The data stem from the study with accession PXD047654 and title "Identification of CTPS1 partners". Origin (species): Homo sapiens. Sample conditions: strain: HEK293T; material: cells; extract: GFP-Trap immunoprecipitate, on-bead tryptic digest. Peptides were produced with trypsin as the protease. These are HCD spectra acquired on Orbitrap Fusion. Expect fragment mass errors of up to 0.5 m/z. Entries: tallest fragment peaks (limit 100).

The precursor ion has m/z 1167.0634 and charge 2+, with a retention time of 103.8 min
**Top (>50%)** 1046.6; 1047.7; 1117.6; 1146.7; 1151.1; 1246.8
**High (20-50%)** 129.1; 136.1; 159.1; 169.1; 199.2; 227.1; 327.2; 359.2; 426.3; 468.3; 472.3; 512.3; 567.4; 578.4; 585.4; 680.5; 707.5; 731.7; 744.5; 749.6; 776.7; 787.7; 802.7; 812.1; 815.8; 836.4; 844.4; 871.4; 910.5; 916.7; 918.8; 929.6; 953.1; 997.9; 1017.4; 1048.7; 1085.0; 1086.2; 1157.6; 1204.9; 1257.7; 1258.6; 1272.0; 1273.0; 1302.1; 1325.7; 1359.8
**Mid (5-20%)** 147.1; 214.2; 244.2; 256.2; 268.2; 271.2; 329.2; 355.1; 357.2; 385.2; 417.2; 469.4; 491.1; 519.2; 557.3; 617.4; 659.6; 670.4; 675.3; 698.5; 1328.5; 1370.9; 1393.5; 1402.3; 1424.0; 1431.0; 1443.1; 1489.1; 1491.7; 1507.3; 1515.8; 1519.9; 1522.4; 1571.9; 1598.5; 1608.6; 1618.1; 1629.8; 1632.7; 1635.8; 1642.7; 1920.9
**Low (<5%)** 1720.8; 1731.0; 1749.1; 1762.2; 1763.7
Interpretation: LLWGDIM(+15.99)ELEAPLEESESQK (99%)
Mods: oxidation on M7 | Monoisotopic mass: 2332.1144 Da | Precursor mass error: -0.9 ppm | Explained intensity: 32% | Backbone bonds with an ion: 13 of 19 | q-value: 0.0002 | From protein: ATP-dependent RNA helicase DDX50 (DDX50, Q9BQ39) | Residues: 5-24 | Organism: Homo sapiens
Fragment annotation: y1-H2O = 129.1; y1 = 147.1; immonium W = 159.1; a2 = 199.2; b2 = 227.1; a3 = 385.2; y4 = 491.1; a5 = 557.3; b5-H2O = 567.4; y5 = 578.4; b5 = 585.4; a6 = 670.4; b6-H2O or y12 2+ = 680.5; b6 = 698.5; y6 = 707.5; y7 = 836.4; y9 = 1046.6; y9 isotope = 1047.7; y10 = 1117.6; precursor-H2O 2+ = 1157.6; y11 = 1246.8; y12 = 1359.8; y14 = 1635.8; y15-H2O = 1731.0; y15 = 1749.1; y17 = 1920.9